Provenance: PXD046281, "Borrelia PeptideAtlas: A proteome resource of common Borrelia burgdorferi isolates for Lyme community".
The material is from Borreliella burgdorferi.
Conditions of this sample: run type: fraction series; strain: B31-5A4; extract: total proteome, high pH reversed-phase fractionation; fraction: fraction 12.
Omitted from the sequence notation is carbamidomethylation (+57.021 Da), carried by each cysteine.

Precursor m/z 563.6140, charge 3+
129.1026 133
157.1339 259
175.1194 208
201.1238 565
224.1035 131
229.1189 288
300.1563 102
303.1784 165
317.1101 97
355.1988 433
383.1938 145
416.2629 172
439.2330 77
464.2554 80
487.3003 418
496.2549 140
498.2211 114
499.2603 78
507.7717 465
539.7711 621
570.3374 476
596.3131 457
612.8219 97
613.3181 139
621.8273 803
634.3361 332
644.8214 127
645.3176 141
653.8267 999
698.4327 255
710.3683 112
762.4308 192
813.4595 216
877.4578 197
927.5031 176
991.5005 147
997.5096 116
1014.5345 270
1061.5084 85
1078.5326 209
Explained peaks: 175.1194 [y1]; 303.1784 [y2]; 416.2629 [y3]; 487.3003 [y4]; 634.3361 [y5]; 762.4308 [y6]; 877.4578 [y7]; 439.2330 [y7++]; 991.5005 [y8]; 496.2549 [y8++]; 1078.5326 [y9]; 539.7711 [y9++]; 596.3131 [y10++]; 653.8267 [y11++]; 710.3683 [y12++]; 383.1938 [b4]; 498.2211 [b5]; 570.3374 [y5-CH4SO]; 698.4327 [y6-CH4SO]; 813.4595 [y7-CH4SO]; 927.5031 [y8-CH4SO]; 464.2554 [y8-CH4SO++]; 1014.5345 [y9-CH4SO]; 1061.5084 [y9-NH3]; 507.7717 [y9-CH4SO++]; 621.8273 [y11-CH4SO++]; 644.8214 [y11-H2O++]; 645.3176 [y11-NH3++]; 355.1988 [a4]; 201.1238 [int LS]; 229.1189 [int ID]; 300.1563 [int AID]; 317.1101 [int SND]
Putative peptide: [Glu->pyro-Glu]-ESAIDLSNDKM[Oxidation]ALQR
Match confidence: 0.99
Mods: cyclisation to pyroglutamate on the N-terminus and oxidation on M11; Elemental formula: C69H117N21O26S; Monoisotopic mass: 1687.8199 Da; Matched intensity: 91%; Observed mass: 1687.820 Da; Order not shown by the fragments: E1-A3